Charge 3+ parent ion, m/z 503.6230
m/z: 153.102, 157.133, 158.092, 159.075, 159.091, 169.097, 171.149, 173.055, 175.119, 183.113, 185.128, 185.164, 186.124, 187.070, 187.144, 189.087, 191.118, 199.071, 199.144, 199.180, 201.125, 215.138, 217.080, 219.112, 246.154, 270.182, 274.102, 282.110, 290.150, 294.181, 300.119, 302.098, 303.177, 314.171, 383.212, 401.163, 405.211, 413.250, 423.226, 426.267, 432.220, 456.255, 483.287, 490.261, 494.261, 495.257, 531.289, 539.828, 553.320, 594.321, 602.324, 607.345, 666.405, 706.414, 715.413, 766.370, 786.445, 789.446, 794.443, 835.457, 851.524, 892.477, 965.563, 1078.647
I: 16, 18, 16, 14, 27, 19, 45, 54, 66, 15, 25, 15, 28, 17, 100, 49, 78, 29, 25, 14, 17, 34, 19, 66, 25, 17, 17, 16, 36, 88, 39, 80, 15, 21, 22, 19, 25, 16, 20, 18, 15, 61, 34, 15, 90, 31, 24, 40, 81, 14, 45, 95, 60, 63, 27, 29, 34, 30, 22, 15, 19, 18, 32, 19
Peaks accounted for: y(1)-17 at 158.092; y(1) at 175.119; a(2) at 189.087; b(2)-18 at 199.071; b(2) at 217.080; y(2) at 246.154; b(3)-18 at 300.119; y(3) at 383.212; int. INK(+57.02) at 413.250; y(7)(2+) at 426.267; y(8)(2+) at 483.287; y(9)(2+) at 539.828; y(5) at 553.320; y(6) at 666.405; y(7) at 851.524; y(8) at 965.563; y(9) at 1078.647
Possible identities:
1. DTTIINK(+57.02)LGLHAR | 0.75
Measured neutral mass: 1507.847 Da

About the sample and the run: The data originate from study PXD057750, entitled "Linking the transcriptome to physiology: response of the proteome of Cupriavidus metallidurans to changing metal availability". Biological source: Cupriavidus metallidurans CH34. The sample: medium: Tris-buffered mineral salt medium with sodium gluconate. Proteolysis was carried out with trypsin. Fragmentation was carried out by HCD, with Orbitrap Exploris 480 as the instrument.